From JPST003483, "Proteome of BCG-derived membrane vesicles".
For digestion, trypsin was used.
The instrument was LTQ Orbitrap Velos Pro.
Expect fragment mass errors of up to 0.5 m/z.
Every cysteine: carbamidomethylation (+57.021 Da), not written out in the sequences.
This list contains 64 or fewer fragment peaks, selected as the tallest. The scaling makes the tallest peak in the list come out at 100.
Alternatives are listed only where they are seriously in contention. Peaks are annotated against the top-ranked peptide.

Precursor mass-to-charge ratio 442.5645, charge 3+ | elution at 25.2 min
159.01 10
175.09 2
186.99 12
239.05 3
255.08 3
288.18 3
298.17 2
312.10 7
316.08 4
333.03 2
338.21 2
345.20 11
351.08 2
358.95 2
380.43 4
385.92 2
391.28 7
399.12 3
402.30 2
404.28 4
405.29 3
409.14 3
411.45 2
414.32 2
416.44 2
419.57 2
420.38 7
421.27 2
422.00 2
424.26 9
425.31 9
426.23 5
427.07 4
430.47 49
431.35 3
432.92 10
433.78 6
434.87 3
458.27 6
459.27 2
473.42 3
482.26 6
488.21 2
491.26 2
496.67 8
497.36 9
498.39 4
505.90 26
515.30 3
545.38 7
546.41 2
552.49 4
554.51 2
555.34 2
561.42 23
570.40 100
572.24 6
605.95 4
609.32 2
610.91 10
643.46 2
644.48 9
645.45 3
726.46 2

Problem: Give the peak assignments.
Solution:
175.09 → y1+ +R
345.20 → y3+ +GI
458.27 → y4+ +L
644.48 → y6+ +VS
505.90 → y9++ +QTH
570.40 → y10++ +E
186.99 → b2+ +DA
316.08 → b3+ +E
432.92 → y8-H2O++
561.42 → y10-H2O++
159.01 → a2+
459.27 → y4+ isotope
645.45 → y6+ isotope

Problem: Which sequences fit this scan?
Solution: DAEQTHVSLGIR
Conf.: 99%
Other contenders: n/a

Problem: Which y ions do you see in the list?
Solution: y1, y3, y4, y6, y9 and y10.

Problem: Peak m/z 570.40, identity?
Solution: At m/z 570.40: y10++, corresponding to the last 10 residues (EQTHVSLGIR), charge 2+.

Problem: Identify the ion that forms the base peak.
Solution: The peak at m/z 570.40 is assigned to y10++, which represents the last 10 residues (EQTHVSLGIR), charge 2+.